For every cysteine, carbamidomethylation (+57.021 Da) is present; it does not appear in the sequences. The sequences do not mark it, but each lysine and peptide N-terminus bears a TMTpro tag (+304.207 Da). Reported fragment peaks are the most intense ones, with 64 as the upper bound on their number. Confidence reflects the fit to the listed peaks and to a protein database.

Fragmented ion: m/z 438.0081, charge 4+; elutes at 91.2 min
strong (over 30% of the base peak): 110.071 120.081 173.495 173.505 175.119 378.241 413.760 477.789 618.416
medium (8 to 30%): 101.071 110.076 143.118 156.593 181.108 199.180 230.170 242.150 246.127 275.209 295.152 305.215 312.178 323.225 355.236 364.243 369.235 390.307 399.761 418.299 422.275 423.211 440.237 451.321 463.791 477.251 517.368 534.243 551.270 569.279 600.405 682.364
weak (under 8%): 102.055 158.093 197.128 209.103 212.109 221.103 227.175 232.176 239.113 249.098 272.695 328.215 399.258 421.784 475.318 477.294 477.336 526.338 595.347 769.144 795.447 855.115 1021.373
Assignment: IVTHAQLLEQHR
Posterior probability: 99%
Not ruled out: none
Modifications: only the fixed ones | Formula: C71[13C]7H130N22[15N]2O21 | Theoretical neutral mass: 1748.0018 Da | Error: +0.9 ppm | Matched intensity: 63% | Bonds covered: 11 of 11 | From protein: Multifunctional protein CAD (Cad, B2RQC6) | Position in protein: 843-854 | Organism: Mus musculus
Peak labels: 175.12 = y1 +R | 312.18 = y2 +H | 156.59 = y2++ | 440.24 = y3 +Q | 569.28 = y4 +E | 682.36 = y5 +L | 795.45 = y6 +L | 418.30 = b1 +I | 517.37 = b2 +V | 618.42 = b3 +T | 378.24 = b4++ +H | 413.76 = b5++ +A | 477.79 = b6++ +Q | 158.09 = y1-NH3 | 295.15 = y2-NH3 | 423.21 = y3-NH3 | 212.11 = y3-NH3++ | 551.27 = y4-H2O | 600.41 = b3-H2O | 369.24 = b4-H2O++ | 390.31 = a1 | 181.11 = internal HA-CO | 199.18 = internal LL-CO | 209.10 = internal HA | 221.10 = internal TH-H2O | 227.18 = internal LL | 239.11 = internal TH | 242.15 = internal QL | 355.24 = internal QLL | 101.07 = Q immonium | 102.06 = E immonium | 110.07 = H immonium | 305.22 = whole tag

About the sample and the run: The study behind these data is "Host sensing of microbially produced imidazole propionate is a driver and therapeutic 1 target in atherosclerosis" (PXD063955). This sample is of Mus musculus origin. Protease used: trypsin. Precursors were fragmented using HCD; instrument: Orbitrap Fusion.